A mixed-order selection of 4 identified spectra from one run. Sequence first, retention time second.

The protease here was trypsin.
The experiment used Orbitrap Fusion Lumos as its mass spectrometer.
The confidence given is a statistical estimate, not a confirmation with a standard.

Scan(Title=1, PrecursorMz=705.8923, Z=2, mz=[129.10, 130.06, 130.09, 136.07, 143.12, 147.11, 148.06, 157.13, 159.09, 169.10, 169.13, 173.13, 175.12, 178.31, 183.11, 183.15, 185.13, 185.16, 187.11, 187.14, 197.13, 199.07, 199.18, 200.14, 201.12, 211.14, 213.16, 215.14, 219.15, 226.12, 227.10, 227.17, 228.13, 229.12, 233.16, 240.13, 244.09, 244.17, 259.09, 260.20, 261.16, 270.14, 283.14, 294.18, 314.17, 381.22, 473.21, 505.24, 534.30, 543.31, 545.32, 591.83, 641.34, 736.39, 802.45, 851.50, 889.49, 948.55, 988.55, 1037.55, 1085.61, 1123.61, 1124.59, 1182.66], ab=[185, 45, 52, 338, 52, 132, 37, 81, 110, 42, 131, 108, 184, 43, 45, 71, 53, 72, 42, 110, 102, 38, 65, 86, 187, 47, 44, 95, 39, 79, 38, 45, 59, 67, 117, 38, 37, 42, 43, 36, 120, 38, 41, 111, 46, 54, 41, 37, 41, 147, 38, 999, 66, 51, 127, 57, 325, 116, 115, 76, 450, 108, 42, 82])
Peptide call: DLPPVSGSIIWAR
How sure: high
Next best: n/a
Ion assignments:
591.83  y11^2+
1085.61  y10
889.49  y8
201.12  a2
175.12  y1
543.31  y10^2+
169.13  int. PV-CO
802.45  y7
988.55  y9
294.18  int. PPV
159.09  imm. W
197.13  int. PV
1182.66  y11
183.15  int. LP-CO
229.12  b2
199.18  int. II-CO
381.22  int. PPVS
211.14  int. LP
227.17  int. II
169.10  int. VS-H2O
187.11  int. VS
534.30  y10-H2O^2+
Eluted at 57.1 min

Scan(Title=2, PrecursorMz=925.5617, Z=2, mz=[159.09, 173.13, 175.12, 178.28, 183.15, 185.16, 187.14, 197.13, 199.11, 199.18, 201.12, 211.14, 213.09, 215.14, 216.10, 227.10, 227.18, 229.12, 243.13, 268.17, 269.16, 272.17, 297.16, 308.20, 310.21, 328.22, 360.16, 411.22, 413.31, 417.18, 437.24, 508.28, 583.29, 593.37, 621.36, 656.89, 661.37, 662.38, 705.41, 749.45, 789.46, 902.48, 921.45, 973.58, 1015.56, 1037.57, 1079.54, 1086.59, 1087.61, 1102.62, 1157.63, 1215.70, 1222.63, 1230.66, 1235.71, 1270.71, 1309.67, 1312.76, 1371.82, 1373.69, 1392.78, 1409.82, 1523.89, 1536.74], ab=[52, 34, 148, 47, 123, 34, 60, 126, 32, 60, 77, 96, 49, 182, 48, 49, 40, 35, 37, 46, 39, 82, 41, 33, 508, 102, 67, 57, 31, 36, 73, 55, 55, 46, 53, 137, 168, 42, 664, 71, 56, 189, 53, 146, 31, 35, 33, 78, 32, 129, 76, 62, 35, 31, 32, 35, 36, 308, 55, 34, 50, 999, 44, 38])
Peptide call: LTILPPIEALKPLFER
How sure: high
Next best: n/a
Ion assignments:
1409.82  y12
705.41  y12^2+
310.21  b3-H2O
1312.76  y11
215.14  b2
661.37  y5
175.12  y1
973.58  y8
656.89  y11^2+
1102.62  y9
197.13  b2-H2O
183.15  int. LP-CO
328.22  b3
211.14  int. LP
437.24  int. PPIE
1215.70  y10
199.18  int. IL-CO
187.14  a2
411.22  int. PIEA
789.46  y6
508.28  int. PPIEA
621.36  int. PPIEAL
1392.78  y12-NH3
227.18  int. IL
243.13  int. IE
308.20  int. LPP
Eluted at 67.4 min

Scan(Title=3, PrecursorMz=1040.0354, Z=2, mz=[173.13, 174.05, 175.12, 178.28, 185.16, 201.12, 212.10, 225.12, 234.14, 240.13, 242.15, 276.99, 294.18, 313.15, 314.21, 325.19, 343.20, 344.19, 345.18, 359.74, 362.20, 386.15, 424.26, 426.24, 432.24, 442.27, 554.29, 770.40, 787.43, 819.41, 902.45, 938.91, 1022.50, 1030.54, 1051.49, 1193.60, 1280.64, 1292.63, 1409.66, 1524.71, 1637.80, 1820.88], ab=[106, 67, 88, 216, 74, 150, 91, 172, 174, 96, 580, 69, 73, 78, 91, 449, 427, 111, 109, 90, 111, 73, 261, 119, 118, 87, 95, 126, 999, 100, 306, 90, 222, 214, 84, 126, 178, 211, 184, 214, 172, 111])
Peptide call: LQTVLDESYKDPTNLQSK
How sure: high
Next best: n/a
Ion assignments:
787.43  y7
242.15  b2
325.19  b3-H2O
343.20  b3
902.45  y8
424.26  b4-H2O
1030.54  y9
1524.71  y13
1292.63  b11
1409.66  y12
1280.64  y11
234.14  y2
1637.80  y14
225.12  b2-NH3
201.12  int. TV
1193.60  y10
770.40  y7-NH3
426.24  int. PTNL
1820.88  y16-NH3
344.19  y3-H2O
362.20  y3
345.18  y3-NH3
173.13  int. TV-CO
819.41  y14^2+
554.29  int. PTNLQ
314.21  int. TVL
442.27  b4
313.15  int. PTN
Eluted at 39.4 min

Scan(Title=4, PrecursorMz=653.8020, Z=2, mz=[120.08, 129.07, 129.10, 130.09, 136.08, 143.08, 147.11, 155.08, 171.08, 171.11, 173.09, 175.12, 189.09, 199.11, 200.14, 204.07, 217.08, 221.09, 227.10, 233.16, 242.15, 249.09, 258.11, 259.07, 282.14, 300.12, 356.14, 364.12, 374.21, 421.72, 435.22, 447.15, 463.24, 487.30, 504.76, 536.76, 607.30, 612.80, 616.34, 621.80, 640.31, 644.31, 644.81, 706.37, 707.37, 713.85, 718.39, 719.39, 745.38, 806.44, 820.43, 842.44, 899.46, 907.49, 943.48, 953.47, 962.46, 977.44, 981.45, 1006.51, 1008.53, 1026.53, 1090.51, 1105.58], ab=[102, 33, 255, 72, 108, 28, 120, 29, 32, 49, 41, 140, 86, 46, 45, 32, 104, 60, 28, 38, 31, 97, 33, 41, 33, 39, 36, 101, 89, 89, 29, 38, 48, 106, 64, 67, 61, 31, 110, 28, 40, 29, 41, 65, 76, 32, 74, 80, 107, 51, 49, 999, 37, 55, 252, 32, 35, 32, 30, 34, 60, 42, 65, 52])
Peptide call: SEM(+15.99)TPEELAQR
How sure: high
Next best: n/a
Ion assignments:
842.44  y7
943.48  y8
175.12  y1
616.34  y5
745.38  y6
487.30  y4
217.08  b2
364.12  b3
249.09  int. M(+15.99)T
421.72  y7^2+
374.21  y3
189.09  a2
536.76  y9-H2O^2+
1090.51  y9
221.09  int. M(+15.99)T-CO
171.11  int. TP-CO
463.24  y8-H2O^2+
199.11  int. TP
300.12  b3-CH4SO
447.15  b4-H2O
356.14  int. PEE
227.10  int. PE
621.80  parent-CH4SO^2+
Eluted at 27.6 min